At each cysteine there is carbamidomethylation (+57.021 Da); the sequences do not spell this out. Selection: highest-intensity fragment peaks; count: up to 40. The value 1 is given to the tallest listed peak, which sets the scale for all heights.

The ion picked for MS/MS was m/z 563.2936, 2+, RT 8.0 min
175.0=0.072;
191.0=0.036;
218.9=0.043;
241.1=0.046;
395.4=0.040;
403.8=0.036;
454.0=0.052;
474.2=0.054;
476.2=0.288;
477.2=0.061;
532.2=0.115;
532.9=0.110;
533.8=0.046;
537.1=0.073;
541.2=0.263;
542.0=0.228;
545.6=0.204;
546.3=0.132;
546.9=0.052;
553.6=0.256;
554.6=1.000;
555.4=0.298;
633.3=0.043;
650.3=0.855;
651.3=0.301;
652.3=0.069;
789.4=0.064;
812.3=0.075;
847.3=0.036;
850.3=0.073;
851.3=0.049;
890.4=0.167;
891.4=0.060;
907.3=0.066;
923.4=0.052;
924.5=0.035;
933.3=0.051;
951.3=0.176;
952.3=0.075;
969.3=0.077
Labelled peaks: 175.0: y1 +R, 650.3: y6, 403.8: y7++ +R, 907.3: y8 +T, 218.9: b2 +FA, 476.2: b4 +TR, 850.3: b8, 951.3: b9 +T, 633.3: y6-NH3, 789.4: y7-NH3, 890.4: y8-NH3, 933.3: b9-H2O, 191.0: a2, 923.4: a9, 554.6: p-H2O++, 477.2: b4 isotope, 651.3: y6 isotope, 851.3: b8 isotope, 891.4: y8-NH3 isotope, 952.3: b9 isotope
ID: FATRPGGYTR - 0.99
Modified residues: none
Chemical formula: C50H76N16O14
Mass error: -0.0 ppm
Explained intensity: 61%
Bond coverage: 5 of 9
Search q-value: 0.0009
Observed mass: 1124.573 Da

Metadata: Microbial isolates from water of two industrial radionuclide storage pools were cultured and identified by tandem mass spectrometry proteotyping (phylopeptidomics). Each isolate proteome was analysed to determine its taxonomy, with no experimental comparison between conditions. The digestion used trypsin. Acquisition instrument: LTQ Orbitrap. MS2 resolution: low (0.5 m/z tolerance).